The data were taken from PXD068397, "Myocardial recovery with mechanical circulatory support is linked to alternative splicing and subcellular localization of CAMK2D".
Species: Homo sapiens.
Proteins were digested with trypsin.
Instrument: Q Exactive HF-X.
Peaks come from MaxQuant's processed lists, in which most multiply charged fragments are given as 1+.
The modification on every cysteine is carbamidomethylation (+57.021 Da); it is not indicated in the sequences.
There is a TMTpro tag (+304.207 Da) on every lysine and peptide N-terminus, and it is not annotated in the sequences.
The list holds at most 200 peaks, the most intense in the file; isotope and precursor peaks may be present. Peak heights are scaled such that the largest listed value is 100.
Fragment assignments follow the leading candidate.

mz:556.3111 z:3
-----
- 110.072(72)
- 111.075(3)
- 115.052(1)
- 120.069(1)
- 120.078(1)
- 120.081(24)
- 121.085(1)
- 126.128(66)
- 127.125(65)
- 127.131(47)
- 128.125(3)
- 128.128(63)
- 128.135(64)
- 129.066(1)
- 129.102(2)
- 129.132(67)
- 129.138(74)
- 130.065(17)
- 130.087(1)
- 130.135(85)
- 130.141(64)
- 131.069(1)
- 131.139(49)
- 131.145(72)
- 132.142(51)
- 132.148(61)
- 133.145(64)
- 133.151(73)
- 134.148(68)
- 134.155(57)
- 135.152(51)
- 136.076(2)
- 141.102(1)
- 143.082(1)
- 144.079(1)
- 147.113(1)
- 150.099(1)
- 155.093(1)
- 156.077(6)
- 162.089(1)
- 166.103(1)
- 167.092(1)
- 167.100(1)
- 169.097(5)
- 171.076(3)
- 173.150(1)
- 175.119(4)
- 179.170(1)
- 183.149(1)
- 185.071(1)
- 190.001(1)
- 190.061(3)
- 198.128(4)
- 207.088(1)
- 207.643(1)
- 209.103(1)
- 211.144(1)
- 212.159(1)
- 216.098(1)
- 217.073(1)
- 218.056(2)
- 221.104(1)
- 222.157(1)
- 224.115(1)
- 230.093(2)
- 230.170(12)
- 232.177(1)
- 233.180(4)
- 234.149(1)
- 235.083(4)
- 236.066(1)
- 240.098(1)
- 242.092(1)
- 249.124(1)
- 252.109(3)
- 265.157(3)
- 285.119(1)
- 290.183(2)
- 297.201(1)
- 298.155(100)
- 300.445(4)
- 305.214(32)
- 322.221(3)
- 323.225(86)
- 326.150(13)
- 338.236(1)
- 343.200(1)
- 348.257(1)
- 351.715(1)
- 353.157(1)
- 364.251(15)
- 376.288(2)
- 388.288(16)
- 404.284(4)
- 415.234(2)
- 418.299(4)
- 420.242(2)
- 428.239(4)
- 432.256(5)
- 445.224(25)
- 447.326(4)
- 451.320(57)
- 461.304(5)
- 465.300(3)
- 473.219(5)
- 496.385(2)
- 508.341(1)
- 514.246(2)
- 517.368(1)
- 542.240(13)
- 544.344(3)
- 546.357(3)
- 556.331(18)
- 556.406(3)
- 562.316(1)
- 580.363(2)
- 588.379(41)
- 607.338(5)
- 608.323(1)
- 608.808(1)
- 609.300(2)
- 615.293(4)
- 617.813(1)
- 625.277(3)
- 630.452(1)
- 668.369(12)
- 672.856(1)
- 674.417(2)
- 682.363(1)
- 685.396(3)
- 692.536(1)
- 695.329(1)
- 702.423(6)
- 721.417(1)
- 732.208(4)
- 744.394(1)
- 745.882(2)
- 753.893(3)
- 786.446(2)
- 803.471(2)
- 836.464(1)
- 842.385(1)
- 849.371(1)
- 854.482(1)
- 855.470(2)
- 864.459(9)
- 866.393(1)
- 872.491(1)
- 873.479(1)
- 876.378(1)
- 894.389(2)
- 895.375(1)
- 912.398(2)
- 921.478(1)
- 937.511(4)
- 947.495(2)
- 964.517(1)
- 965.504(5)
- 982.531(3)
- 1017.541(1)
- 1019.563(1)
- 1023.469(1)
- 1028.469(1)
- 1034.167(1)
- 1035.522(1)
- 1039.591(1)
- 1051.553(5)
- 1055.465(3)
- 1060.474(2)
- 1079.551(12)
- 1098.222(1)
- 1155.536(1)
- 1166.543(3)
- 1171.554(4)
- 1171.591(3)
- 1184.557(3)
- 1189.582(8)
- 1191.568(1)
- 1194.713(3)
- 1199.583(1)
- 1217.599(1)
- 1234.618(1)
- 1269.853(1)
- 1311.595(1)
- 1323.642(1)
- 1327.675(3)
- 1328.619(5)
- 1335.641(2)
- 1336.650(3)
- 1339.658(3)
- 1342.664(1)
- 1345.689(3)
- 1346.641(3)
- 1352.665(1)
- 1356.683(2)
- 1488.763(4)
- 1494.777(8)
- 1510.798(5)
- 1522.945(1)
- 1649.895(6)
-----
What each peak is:
451.320 → y1
588.379 → y2
836.464 → y4
965.504 → y5
418.299 → b1
702.423 → b3
351.715 → b3++
1079.551 → b6
608.808 → b7++
947.495 → y5-H2O
1051.553 → a6
110.072 → H immonium
120.081 → F immonium
305.214 → cleaved tag
126.128 → reporter ion
127.125 → reporter ion
127.131 → reporter ion
128.125 → reporter ion
128.128 → reporter ion
128.135 → reporter ion
129.132 → reporter ion
129.138 → reporter ion
130.135 → reporter ion
130.141 → reporter ion
131.139 → reporter ion
131.145 → reporter ion
132.142 → reporter ion
132.148 → reporter ion
133.145 → reporter ion
133.151 → reporter ion
134.148 → reporter ion
134.155 → reporter ion
135.152 → reporter ion
111.075 → H immonium isotope
121.085 → F immonium isotope
Likeliest peptide: LHFEM(ox)THK
Assignment confidence: likely
Neutral mass: 1665.911 Da